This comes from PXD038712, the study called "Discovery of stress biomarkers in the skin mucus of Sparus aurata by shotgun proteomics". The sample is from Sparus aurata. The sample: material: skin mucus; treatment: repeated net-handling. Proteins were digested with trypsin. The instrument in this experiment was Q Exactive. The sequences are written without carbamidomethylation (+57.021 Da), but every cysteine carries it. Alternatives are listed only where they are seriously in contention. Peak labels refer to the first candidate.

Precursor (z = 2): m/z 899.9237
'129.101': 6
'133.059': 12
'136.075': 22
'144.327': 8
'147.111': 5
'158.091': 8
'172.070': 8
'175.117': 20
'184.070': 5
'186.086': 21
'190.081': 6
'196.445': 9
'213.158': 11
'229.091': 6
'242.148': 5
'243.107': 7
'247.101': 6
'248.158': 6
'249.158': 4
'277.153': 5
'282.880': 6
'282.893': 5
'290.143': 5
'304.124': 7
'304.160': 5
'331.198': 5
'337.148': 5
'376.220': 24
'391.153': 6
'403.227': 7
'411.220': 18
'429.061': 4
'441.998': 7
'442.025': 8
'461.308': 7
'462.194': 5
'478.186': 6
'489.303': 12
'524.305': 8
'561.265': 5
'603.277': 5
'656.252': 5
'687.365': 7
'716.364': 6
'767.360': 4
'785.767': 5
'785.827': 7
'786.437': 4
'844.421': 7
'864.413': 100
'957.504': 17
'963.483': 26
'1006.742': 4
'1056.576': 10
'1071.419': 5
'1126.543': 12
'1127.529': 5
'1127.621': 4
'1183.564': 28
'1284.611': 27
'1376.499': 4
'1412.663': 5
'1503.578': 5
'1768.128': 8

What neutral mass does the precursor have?
1797.833 Da, from (m/z − 1.00728) × 2.

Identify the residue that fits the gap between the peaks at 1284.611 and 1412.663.
They sit 128.052 apart, and that matches glutamine (Q) (residue mass 128.059).

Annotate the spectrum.
175.117 y1 | 304.160 y2 | 403.227 y3 | 767.360 y6 | 864.413 y7 | 963.483 y8 | 1126.543 y9 | 1183.564 y10 | 1284.611 y11 | 1412.663 y12 | 186.086 b2 | 656.252 b7-17 | 158.091 a2 | 243.107 int(NQ) | 462.194 int(PSNY) | 561.265 int(PSNYV) | 136.075 imm. Y

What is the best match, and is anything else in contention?
NASNQTGYVPSNYVER
Conf.: near certain, 99%

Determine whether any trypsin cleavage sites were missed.
None.

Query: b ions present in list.
b2.

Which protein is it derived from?
Cytoplasmic protein (NCK2, A0A671XWM3), residues 43 to 58.